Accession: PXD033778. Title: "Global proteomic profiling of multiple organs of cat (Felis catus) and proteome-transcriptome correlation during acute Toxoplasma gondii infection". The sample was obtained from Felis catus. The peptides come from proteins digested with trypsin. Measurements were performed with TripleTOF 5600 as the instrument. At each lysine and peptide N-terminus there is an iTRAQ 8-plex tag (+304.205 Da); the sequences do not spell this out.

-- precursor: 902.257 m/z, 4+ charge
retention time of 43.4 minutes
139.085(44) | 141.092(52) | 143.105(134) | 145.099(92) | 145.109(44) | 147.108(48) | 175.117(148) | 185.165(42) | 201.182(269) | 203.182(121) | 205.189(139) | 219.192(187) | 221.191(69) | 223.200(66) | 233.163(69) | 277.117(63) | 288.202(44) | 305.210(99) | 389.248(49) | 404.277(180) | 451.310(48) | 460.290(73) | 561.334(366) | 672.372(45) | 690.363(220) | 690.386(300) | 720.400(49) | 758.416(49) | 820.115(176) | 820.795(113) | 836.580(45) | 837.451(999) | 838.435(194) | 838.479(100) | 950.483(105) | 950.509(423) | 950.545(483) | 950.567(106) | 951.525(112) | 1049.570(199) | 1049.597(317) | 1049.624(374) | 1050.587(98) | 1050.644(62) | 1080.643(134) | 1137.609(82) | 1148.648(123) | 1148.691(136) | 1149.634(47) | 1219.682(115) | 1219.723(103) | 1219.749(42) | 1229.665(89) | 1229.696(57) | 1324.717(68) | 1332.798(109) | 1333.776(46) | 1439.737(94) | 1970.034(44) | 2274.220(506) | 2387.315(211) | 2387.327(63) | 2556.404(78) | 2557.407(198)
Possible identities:
1) VKEDEDDKTVSDLAVVLFETATLR (confident)
Mods: only the fixed ones
Elemental formula: C138[13C]21H265N38[15N]3O52
Monoisotopic mass: 3604.9968 Da
Cleavages seen: 18 of 23
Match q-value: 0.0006
Protein: Histidine kinase/HSP90-like ATPase domain-containing protein (HSP90B1, A0ABI7Y6V5)
Position in protein: 617-640
Protein's organism: Felis catus
Order not shown by the fragments: E3-D4, E5-D6, K8-S11
What each peak is:
  175.117 y1
  277.117 internal FE
  288.202 y2
  305.210 cleaved tag
  389.248 y3
  404.277 b1
  460.290 y4
  561.334 y5
  672.372 y6-H2O
  690.386 y6
  720.400 b11^3+
  820.115 b14^3+
  836.580 b2
  837.451 y7
  950.545 y8
  1049.570 b20^3+
  1049.597 y9
  1080.643 b4
  1137.609 b12^2+
  1148.648 y10
  1219.723 y11
  1229.665 b14^2+
  1324.717 b6
  1332.798 y12
  1439.737 b7
  2274.220 b12
  2387.315 b13
  2557.407 b15